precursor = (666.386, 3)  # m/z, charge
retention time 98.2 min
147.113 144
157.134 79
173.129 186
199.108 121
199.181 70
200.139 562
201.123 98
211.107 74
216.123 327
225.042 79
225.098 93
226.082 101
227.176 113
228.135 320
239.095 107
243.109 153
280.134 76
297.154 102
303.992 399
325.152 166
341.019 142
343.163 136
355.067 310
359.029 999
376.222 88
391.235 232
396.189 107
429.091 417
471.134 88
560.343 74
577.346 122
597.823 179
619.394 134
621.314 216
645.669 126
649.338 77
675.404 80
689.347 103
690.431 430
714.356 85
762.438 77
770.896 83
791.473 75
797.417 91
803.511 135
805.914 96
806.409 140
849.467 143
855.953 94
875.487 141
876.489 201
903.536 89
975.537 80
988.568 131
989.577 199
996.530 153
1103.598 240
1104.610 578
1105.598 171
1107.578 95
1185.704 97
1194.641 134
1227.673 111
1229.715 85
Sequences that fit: {"AHALLLALPTFSSSLVTQK": "99%"}
Molecular formula: C92H153N23O26
Theoretical neutral mass: 1996.1357 Da
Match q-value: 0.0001
Species: Danio rerio
Order not fixed by the main ion series: A1-L6, P9-T10, S14-V16, T17-Q18
Assigned peaks:
mz,ion
147.113,y1
376.222,y3
597.823,y11²⁺
619.394,b6
675.404,y6
690.431,b7
762.438,y7
803.511,b8
849.467,y8
996.530,y9
1194.641,y11

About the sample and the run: The material is from Danio rerio. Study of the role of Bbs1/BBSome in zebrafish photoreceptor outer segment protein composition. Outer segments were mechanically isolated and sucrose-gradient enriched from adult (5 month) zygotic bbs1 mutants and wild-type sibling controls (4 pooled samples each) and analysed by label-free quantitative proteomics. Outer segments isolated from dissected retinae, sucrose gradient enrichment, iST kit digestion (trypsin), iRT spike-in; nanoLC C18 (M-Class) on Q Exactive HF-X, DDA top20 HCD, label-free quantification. Experimental condition: material: photoreceptor outer segments (retina); genotype: bbs1 knockout; time: adult, 5 months; extract: sucrose gradient enriched outer segments. Digestion protease: trypsin. How were the ions fragmented? By HCD.